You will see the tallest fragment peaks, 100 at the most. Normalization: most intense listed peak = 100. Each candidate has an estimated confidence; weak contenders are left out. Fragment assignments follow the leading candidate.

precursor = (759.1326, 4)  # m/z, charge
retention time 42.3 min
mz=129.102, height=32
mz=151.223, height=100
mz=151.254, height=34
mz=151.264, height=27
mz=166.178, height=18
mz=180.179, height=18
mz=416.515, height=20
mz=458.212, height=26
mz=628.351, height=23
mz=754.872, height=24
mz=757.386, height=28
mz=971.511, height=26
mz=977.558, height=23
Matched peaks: y5 = 628.35; y6 = 757.39; y8 = 971.51; prec-NH3 4+ = 754.87
Sequence: VKGTNIQENEYVKMGAYHTIELEPNR [60%]
Measured neutral mass: 3032.501 Da

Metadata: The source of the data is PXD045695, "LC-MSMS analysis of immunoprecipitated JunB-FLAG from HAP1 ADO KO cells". organism=Homo sapiens. Conditions of this sample: strain: HAP1; material: cells; genotype: ADO knockout, transfected with JUNB-FLAG plasmid; health: chronic myelogenous leukemia derived cell line; treatment: non-targeting control siRNA; dose: 25 nM siRNA; medium: IMDM; extract: JUNB-FLAG immunoprecipitation (Flag-Trap), Arg-C digest. For these measurements the instrument was Orbitrap Eclipse and fragmentation was done by HCD.